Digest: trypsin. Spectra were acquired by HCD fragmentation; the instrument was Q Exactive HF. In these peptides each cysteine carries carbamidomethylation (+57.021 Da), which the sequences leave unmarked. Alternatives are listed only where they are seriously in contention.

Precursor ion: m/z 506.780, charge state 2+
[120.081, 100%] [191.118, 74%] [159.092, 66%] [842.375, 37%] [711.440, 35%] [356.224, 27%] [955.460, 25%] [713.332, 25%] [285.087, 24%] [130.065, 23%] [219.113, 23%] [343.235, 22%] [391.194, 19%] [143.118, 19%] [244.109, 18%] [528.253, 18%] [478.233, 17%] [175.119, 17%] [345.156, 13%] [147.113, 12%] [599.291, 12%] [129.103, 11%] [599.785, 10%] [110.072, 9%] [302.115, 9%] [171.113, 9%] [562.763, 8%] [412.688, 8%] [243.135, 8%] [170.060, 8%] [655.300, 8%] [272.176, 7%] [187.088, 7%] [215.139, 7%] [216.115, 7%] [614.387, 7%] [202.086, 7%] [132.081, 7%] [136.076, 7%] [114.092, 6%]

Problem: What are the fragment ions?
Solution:
  147.113 y1
  343.235 y3
  614.387 y6
  711.440 y7
  356.224 y7^2+
  302.115 b2
  129.103 y1-H2O
  159.092 Imm-W

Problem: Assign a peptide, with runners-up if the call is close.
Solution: WDPGTIPVK
Assignment confidence: near certain, 99%
Could also be: none close

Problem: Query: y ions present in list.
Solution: y1, y3, y6 and y7.

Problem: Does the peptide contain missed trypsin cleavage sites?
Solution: No missed sites.

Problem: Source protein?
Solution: Cupredoxin domain-containing protein (KB449_21580, A0ABT6TL42, Cohnella hashimotonis), residues 70 to 78.